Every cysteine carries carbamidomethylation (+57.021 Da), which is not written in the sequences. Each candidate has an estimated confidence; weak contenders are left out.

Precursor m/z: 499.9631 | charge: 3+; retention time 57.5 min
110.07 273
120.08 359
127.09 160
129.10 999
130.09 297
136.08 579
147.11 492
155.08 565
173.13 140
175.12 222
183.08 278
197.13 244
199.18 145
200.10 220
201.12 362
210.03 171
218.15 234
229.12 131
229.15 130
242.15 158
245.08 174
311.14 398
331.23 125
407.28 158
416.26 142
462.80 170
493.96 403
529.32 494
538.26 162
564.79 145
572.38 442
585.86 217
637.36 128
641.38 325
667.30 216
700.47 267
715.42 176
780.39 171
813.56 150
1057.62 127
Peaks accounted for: y1 147.11, y2 218.15, y3 331.23, y5 572.38, y6 700.47, y7 813.56, y7²⁺ 407.28, y9 1057.62, y9²⁺ 529.32, y10²⁺ 585.86, b2 200.10, y1-H2O 129.10, y1-NH3 130.09, y2-NH3 201.12, y8-H2O²⁺ 462.80, y11-NH3²⁺ 641.38, b2-NH3 183.08, b3-NH3 311.14, b5-H2O 538.26, b6-H2O 667.30, b7-H2O 780.39, parent-H2O³⁺ 493.96, internal ID 229.12, internal QI 242.15, internal DE 245.08
Putative peptide: QAQIDELKLQLAK (90%)
Elemental formula: C66H116N18O21; Monoisotopic mass: 1496.8562 Da; Share of listed intensity explained: 67%; Measured neutral mass: 1496.867 Da

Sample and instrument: Species sampled: Homo sapiens. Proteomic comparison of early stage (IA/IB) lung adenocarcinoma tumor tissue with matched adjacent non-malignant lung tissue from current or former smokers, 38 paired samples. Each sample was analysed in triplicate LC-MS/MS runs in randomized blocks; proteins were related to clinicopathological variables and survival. The sample: material: lung tissue; clinical group: lung adenocarcinoma tumor; method: nanoLC-MS/MS, Q Exactive Plus, data-dependent, label-free. The experiment used HCD for fragmentation.